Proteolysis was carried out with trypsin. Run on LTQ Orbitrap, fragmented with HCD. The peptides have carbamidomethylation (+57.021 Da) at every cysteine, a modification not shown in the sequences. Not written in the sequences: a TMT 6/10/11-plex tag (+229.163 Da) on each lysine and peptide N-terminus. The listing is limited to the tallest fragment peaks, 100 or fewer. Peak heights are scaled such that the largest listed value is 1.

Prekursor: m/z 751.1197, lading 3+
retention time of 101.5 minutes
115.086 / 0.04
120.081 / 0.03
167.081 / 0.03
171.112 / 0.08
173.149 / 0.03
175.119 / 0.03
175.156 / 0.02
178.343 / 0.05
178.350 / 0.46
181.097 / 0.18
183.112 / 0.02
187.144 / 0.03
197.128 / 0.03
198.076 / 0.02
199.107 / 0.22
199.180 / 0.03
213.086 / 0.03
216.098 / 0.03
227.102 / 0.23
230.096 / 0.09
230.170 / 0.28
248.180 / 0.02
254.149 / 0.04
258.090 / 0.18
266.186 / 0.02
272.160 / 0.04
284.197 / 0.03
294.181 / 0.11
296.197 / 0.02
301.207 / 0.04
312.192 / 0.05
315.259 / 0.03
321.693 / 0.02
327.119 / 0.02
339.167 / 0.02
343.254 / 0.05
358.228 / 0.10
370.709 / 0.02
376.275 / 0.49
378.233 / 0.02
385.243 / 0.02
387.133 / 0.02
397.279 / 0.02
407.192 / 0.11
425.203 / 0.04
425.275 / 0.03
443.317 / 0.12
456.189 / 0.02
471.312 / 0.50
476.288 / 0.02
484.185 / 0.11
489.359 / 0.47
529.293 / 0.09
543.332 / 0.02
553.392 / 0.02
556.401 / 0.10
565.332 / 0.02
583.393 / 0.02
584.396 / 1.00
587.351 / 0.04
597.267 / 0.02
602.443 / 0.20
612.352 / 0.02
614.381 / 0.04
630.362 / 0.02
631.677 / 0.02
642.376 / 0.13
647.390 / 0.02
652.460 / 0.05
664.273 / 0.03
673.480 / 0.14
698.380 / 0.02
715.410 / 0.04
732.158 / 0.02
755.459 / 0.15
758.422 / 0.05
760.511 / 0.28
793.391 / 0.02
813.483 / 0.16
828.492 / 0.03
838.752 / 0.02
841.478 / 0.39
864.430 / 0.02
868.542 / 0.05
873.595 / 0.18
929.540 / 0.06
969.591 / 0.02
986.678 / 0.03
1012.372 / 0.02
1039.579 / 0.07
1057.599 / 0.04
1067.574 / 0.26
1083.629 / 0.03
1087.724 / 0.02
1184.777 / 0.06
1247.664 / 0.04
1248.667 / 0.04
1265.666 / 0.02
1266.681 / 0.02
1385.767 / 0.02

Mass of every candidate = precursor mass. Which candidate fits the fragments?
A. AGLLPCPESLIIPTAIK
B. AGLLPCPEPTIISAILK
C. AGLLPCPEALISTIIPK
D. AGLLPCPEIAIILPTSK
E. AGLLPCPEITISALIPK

Final answer: B, AGLLPCPEPTIISAILK. Matching the b and y ions to the spectrum gives 9 for A, 16 for B, 8 for C, 8 for D and 8 for E.

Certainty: almost certain, 99%
What each peak is: 171.112 int. GL; 181.097 int. PT-H2O; 199.107 int. PT; 227.102 int. PE; 230.096 int. PC-CO; 230.170 tag ion; 254.149 int. ISA-H2O; 258.090 int. PC; 272.160 int. ISA; 284.197 int. GLL; 294.181 int. PTI-H2O; 301.207 b(1); 312.192 int. PTI; 358.228 b(2); 376.275 y(1); 385.243 int. IISA; 387.133 int. CPE; 425.203 int. PEPT; 425.275 int. PTII; 443.317 a(3); 471.312 b(3); 484.185 int. PCPE; 489.359 y(2); 556.401 a(4); 584.396 b(4); 602.443 y(3); 673.480 y(4); 760.511 y(5); 813.483 a(6); 841.478 b(6); 873.595 y(6); 986.678 y(7); 1039.579 a(8); 1067.574 b(8); 1087.724 y(8); 1184.777 y(9); 1247.664 b(10)-H2O; 1248.667 b(10)-H2O isotope; 1265.666 b(10); 1266.681 b(10) isotope
Another precursor seems to contribute: GQNLLLTNLQTIQGILER, 3+, precursor 751.77. Ions: 175.119 y(1); 529.293 b(3); 587.351 y(5); 642.376 b(4); 715.410 y(6); 755.459 b(5); 828.492 y(7); 868.542 b(6); 929.540 y(8); 969.591 b(7); 1057.599 y(9); 1083.629 b(8); 1385.767 y(12)